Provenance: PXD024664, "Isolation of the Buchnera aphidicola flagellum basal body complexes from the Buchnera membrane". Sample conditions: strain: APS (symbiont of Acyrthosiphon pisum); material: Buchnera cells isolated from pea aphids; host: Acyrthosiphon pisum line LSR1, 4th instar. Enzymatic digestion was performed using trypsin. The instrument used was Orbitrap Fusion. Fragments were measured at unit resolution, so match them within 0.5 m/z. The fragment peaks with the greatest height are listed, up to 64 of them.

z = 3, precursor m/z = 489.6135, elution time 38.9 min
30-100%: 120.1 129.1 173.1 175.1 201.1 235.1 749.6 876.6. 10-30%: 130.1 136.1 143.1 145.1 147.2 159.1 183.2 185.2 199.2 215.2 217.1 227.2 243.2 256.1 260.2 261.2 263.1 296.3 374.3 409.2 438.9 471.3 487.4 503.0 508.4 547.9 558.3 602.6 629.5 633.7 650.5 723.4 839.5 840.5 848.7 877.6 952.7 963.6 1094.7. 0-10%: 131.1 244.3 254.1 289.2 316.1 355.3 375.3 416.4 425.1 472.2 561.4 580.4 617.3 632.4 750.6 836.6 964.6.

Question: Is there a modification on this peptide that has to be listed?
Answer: Nope.

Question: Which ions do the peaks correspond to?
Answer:
120.1 → imm. F
129.1 → y1-H2O
147.2 → y1
235.1 → a2
243.2 → y2-NH3
260.2 → y2
263.1 → b2
296.3 → b5²⁺
438.9 → y8²⁺
503.0 → y9²⁺
561.4 → y5
632.4 → y6
876.6 → y8
877.6 → y8 M+1

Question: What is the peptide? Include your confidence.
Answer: DFSIKPFATTVIK
Estimated confidence: 99%

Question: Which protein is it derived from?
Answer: Phosphopentomutase (deoB, P57607), residues 232 to 244.

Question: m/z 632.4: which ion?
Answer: The peak at m/z 632.4 belongs to y6, i.e. the last 6 residues (ATTVIK), charge 1+.